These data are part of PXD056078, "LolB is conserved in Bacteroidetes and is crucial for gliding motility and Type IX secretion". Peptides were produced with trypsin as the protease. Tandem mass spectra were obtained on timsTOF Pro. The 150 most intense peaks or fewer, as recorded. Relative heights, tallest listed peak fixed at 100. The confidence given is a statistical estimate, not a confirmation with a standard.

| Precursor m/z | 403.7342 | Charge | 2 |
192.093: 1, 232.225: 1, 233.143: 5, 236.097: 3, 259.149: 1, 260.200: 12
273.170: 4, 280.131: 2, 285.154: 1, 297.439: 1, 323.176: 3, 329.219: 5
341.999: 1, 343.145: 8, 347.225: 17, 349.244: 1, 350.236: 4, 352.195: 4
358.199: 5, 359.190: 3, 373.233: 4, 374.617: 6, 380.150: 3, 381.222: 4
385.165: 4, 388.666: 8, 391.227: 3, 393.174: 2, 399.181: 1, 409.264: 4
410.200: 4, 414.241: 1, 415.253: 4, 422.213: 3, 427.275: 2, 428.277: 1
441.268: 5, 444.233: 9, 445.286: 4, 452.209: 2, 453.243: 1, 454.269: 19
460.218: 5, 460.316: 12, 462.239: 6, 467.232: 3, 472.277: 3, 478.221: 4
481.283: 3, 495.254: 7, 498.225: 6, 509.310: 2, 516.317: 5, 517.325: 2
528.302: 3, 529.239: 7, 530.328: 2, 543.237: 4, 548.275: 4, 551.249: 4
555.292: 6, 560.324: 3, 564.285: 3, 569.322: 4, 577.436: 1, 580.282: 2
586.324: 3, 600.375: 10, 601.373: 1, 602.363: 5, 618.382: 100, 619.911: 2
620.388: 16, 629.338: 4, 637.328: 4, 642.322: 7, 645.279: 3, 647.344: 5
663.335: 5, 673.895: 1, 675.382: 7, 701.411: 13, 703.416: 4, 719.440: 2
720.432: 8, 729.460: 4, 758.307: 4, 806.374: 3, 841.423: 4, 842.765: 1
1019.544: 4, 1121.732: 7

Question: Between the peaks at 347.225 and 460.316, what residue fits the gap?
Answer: It works out to 113.091, which fits leucine or isoleucine (L/I) (residue mass 113.084).

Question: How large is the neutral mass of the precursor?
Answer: Computed: 805.454 Da. Method: (m/z − 1.00728) × 2.

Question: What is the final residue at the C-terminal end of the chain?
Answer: Lysine (K)

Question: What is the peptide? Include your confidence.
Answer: STGTISLK
Confidence: strong

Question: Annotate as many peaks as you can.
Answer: y2 (260.200); y3-H2O (329.219); y3 (347.225); y4 (460.316); y6-H2O (600.375); y6-H2O 13C (601.373); y6 (618.382); y7-H2O (701.411); y7 (719.440)

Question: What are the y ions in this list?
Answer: y2, y3, y4, y6 and y7.

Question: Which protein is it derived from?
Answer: Membrane fusion protein, multidrug efflux system (SAMN05444388_104358, A0A1M5MYU6), residues 266 to 273.

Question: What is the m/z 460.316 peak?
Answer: m/z: 460.316 | Ion: y4 | Description: the last 4 residues (ISLK), charge 1+